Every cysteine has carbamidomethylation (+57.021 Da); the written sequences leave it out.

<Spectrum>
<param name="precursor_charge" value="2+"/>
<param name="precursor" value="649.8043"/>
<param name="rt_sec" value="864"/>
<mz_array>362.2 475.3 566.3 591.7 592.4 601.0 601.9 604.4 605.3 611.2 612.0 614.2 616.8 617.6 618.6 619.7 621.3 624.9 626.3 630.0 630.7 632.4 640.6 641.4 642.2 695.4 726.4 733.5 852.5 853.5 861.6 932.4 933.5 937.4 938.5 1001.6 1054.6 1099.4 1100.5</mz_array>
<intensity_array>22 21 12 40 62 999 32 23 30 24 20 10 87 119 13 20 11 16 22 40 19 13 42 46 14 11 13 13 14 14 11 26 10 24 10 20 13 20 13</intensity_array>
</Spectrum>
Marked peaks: 362.2 -> y3+ +SQK; 475.3 -> y4+ +I; 604.4 -> y5+ +E; 932.4 -> y8+ +AQE; 1099.4 -> y9+ +S[Phospho]; 566.3 -> b5+; 937.4 -> b8+ +EEI; 1001.6 -> y9-H3PO4+; 726.4 -> b7-H3PO4+; 1054.6 -> b10-H3PO4+; 601.0 -> parent-H3PO4++; 933.5 -> y8+ isotope; 938.5 -> b8+ isotope; 1100.5 -> y9+ isotope
Suggested sequence: KAS[Phospho]AQEEISQK [0.99]
Mods: phosphorylation on S3; Intensity explained: 62%; Bond coverage: 6 of 10; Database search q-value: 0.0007; Measured neutral mass: 1297.594 Da; Order not shown by the fragments: K1-A2, A4-Q5, S9-K11

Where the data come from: Material from Mus musculus was analysed. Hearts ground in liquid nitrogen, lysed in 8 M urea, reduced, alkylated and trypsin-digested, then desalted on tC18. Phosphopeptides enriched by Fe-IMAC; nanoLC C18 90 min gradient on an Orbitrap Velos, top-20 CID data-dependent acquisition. Sample conditions: material: heart; extract: phosphopeptide enrichment (Fe-IMAC); method: LTQ Orbitrap Velos, CID ion trap MS/MS. Proteolytic enzyme: trypsin. Fragmented using CID. Fragment tolerance: 0.5 m/z.